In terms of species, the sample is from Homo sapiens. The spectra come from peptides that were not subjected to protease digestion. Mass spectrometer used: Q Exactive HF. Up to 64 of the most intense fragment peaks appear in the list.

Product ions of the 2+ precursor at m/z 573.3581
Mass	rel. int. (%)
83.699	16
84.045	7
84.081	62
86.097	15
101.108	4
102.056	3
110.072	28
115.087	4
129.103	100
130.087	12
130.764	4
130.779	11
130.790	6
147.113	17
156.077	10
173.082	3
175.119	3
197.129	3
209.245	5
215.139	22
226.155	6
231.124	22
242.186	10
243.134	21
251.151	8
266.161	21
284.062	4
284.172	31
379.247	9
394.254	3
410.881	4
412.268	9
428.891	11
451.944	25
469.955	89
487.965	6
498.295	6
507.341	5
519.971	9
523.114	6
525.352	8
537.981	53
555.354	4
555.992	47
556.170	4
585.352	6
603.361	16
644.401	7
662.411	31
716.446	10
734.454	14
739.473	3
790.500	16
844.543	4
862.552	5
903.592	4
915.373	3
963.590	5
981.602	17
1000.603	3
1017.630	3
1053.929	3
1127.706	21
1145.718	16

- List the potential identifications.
  ELLKHIKHK (prob. 90%)

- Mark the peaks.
  84.045: E-H2O immonium; 84.081: K-NH3 immonium; 86.097: L/I immonium; 101.108: K immonium; 102.056: a1; 110.072: H immonium; 129.103: y1-H2O; 130.087: y1-NH3; 147.113: y1; 215.139: a2; 243.134: b2; 266.161: y2-H2O; 284.172: y2; 379.247: internal LKH; 394.254: y3-H2O; 412.268: y3; 507.341: y4-H2O; 525.352: y4; 603.361: b5-H2O; 662.411: y5; 716.446: b6-H2O; 734.454: b6; 790.500: y6; 844.543: b7-H2O; 862.552: b7; 903.592: y7; 981.602: b8-H2O; 1145.718: parent